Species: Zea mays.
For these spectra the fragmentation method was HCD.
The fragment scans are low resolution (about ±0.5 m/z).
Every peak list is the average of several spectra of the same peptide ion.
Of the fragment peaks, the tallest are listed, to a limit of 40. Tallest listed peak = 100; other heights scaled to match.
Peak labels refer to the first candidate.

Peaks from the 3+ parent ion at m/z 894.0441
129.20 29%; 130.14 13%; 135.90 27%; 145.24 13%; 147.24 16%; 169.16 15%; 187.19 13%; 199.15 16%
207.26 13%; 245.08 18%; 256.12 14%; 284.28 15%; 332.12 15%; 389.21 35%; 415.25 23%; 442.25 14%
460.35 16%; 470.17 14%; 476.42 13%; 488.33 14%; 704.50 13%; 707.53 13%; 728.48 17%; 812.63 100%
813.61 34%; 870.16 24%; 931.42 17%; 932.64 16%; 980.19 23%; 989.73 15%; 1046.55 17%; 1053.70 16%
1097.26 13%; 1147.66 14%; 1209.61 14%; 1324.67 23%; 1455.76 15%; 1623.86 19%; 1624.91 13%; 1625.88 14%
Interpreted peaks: 129.20 (y1-H2O+), 145.24 (b2+), 147.24 (y1+), 256.12 (b3-H2O+), 389.21 (b4+), 460.35 (a5+), 470.17 (b5-H2O+), 488.33 (b5+), 704.50 (b7-H2O+), 707.53 (y6+), 728.48 (y12++), 812.63 (y14++), 870.16 (y15++), 931.42 (y8+), 980.19 (y17++), 1046.55 (y9+), 1053.70 (y18++), 1097.26 (y19++), 1209.61 (y10+), 1324.67 (y11+), 1455.76 (y12+), 1623.86 (y14+), 1624.91 (y14+ isotope)
Peptide: GSEDVSFGYDPAMDYDSHMQTTVK
Certainty: 0.99
Lower-ranked matches: n/a
Formula: C114H166N28O43S2 | Calculated mass: 2679.1105 Da | Matched intensity: 63%